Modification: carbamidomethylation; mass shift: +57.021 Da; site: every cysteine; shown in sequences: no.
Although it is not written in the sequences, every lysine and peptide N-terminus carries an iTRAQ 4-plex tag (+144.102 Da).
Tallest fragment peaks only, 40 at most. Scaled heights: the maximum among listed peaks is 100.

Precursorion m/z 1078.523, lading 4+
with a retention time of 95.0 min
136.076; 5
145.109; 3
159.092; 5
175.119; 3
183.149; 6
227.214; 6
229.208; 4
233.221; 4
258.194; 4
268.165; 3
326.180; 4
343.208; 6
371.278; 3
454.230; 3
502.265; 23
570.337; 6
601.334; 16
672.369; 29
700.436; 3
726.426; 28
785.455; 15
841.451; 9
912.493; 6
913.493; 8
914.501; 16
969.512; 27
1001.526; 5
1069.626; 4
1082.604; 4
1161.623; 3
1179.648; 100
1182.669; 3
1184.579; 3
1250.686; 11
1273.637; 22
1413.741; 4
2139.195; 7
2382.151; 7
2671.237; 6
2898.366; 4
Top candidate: LEDVALESSNAWNNAGTGHSALCELNYAPLGADGVINPAR (high)
Modifications: only the fixed ones
Explained intensity: 89%
Bond coverage: 21 of 39
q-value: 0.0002
Source protein: Probable malate:quinone oxidoreductase (mqo, Q5F5E9)
Position in protein: 38-77
Protein's organism: Neisseria gonorrhoeae
Residues the ladder does not order: E2-D3, S9-A11, W12-L22, C23-E24, L25-N26, G34-V35, I36-N37, P38-A39
Fragment matches:
ion	m/z
y(1) +R	175.119
y(3) +PA	343.208
y(5) +IN	570.337
y(7) +GV	726.426
y(8) +D	841.451
y(9) +A	912.493
y(10) +G	969.512
y(11) +L	1082.604
y(12) +P	1179.648
y(13) +A	1250.686
y(14) +Y	1413.741
b(1) +L	258.194
b(3) +ED	502.265
b(4) +V	601.334
b(5) +A	672.369
b(6) +L	785.455
b(7) +E	914.501
b(8) +S	1001.526
b(11) +SNA	1273.637
b(22)	2382.151
b(24) +CE	2671.237
b(26) +LN	2898.366
y(3)-NH3	326.180
y(12)-H2O	1161.623
b(10)-H2O	1184.579
int PLG	268.165
int PLGAD	454.230
immonium Y	136.076
immonium W	159.092
whole tag	145.109

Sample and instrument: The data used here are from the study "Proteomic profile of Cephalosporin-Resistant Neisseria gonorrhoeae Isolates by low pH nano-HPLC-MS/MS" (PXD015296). Sample from Neisseria gonorrhoeae. Conditions of this sample: material: cells; medium: GC agar; time: 20 h growth; extract: whole-cell lysate, tryptic peptides; itraq channels: reference strain ATCC 49226 (114) and three cephalosporin-resistant clinical isolates (115, 116, 117). The digesting enzyme was trypsin. Instrument used: Q Exactive.